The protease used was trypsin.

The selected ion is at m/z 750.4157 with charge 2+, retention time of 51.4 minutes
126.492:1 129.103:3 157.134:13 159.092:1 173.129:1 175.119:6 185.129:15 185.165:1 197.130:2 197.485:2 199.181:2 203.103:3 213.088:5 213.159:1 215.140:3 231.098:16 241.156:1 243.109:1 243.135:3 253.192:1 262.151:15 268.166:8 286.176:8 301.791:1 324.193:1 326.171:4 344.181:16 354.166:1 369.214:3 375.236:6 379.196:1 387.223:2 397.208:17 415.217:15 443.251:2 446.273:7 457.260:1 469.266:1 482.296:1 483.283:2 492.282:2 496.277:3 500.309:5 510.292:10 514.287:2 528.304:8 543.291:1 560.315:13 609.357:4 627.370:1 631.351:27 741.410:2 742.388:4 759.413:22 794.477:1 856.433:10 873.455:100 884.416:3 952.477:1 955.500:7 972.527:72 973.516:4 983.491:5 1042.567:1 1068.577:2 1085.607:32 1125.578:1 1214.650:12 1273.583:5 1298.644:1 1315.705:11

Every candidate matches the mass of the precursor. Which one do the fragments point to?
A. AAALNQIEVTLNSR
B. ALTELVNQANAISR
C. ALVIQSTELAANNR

Answer: B
Per candidate, the matched b and y ions number 2 for A, 18 for B and 3 for C.

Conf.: 99%
Fragment matches: 157.134 is a2+, 175.119 is y1+, 185.129 is b2+, 185.165 is internal-LV-CO, 197.130 is internal-LT-H2O, 203.103 is internal-TE-CO, 213.088 is internal-TE-H2O, 213.159 is internal-LV, 215.140 is internal-LT, 231.098 is internal-TE, 243.109 is internal-NQ, 243.135 is internal-EL, 262.151 is y2+, 268.166 is b3-H2O+, 286.176 is b3+, 326.171 is internal-LTE-H2O, 344.181 is internal-LTE, 375.236 is y3+, 387.223 is a4+, 397.208 is b4-H2O+, 415.217 is b4+, 443.251 is internal-TELV, 446.273 is y4+, 500.309 is a5+, 510.292 is b5-H2O+, 528.304 is b5+, 543.291 is y5-NH3+, 560.315 is y5+, 609.357 is b6-H2O+, 627.370 is b6+, 631.351 is y6+, 741.410 is b7+, 742.388 is y7-NH3+, 759.413 is y7+, 856.433 is y8-NH3+, 873.455 is y8+, 955.500 is y9-NH3+, 972.527 is y9+, 1068.577 is y10-NH3+, 1085.607 is y10+, 1214.650 is y11+, 1315.705 is y12+